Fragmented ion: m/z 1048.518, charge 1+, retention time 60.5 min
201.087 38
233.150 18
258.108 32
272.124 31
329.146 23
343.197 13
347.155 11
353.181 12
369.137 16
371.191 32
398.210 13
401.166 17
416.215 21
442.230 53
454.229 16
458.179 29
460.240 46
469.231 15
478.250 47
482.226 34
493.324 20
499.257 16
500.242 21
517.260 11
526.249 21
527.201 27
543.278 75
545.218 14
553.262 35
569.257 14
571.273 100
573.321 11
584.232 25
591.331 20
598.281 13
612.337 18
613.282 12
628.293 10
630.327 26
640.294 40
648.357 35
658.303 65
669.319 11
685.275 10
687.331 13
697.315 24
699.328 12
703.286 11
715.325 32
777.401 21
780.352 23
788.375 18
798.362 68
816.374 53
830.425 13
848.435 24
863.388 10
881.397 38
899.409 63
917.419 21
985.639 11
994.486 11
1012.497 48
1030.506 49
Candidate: AEAEGLSGTTL, 99%
Mods: none; Elemental formula: C43H73N11O19; Calculated monoisotopic mass: 1047.5084 Da; Intensity explained: 61%; Bond coverage: 9 of 10; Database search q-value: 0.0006; From protein: Prenylated Rab acceptor protein 1 (RABAC1, Q9UI14); Residues: 11-21; Protein's organism: Homo sapiens; Observed mass: 1047.511 Da; Stretches of unproven order: A1-E2
Ions assigned:
- 233.15: y2
- 478.25: y5
- 591.33: y6
- 648.36: y7
- 777.40: y8
- 848.44: y9
- 201.09: b2
- 272.12: b3
- 401.17: b4
- 571.27: b6
- 658.30: b7
- 715.33: b8
- 816.37: b9
- 917.42: b10
- 460.24: y5-H2O
- 573.32: y6-H2O
- 830.43: y9-H2O
- 553.26: b6-H2O
- 640.29: b7-H2O
- 697.32: b8-H2O
- 798.36: b9-H2O
- 899.41: b10-H2O
- 543.28: a6
- 687.33: a8
- 788.38: a9
- 1030.51: parent-H2O
- 258.11: internal-AEG
- 347.16: internal-SGTT
- 371.19: internal-AEGL

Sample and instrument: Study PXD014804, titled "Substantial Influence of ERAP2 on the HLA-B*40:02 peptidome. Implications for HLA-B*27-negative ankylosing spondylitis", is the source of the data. Sample source (organism): Homo sapiens. Sample conditions: strain: HMy2.C1R transfected with HLA-B*40:02; material: B lymphoblastoid cells; extract: HLA class I-bound peptides (W6/32 immunoaffinity, acid elution). The analysis was done without digesting the sample with a protease. Acquired on Q Exactive with HCD.